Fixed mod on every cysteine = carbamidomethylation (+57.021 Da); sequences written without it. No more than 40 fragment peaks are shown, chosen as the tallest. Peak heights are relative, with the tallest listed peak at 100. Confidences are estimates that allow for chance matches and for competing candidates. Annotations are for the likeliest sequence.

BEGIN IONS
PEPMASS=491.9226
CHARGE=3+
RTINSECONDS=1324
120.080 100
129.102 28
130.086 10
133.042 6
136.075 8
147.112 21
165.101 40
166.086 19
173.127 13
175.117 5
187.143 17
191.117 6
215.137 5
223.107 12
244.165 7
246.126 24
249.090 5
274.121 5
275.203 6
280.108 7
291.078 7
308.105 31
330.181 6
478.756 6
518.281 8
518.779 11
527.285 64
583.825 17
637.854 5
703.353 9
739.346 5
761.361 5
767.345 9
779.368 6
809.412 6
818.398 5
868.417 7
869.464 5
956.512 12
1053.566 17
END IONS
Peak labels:
120.080  imm. F
129.102  y1-18
130.086  y1-17
133.042  imm. C(cam)
147.112  y1
187.143  TL-28 internal
215.137  TL internal
246.126  CL-28 internal
274.121  CL internal
275.203  y2
280.108  a2
308.105  b2
478.756  y8^2+
518.281  y9-18^2+
518.779  y9-17^2+
527.285  y9^2+
583.825  y10^2+
956.512  y8
1053.566  y9
Potential peptides:
1) FCLPSNEHTLKK (90%)
Mods: only the fixed ones
Elemental formula: C65H104N18O19S
Precursor error: +0.9 ppm
Matched intensity: 68%
Bond coverage: 5 of 11
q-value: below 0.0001
Species: Caenorhabditis elegans
Observed mass: 1472.746 Da

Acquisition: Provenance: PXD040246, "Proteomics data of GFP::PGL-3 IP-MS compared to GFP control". The sample is from Caenorhabditis elegans. Experimental condition: material: embryos; treatment: heat stress (26 °C); extract: GFP-Trap immunoprecipitation. Proteolysis was carried out with trypsin. Note that the data were acquired on Orbitrap Exploris 480 with HCD fragmentation.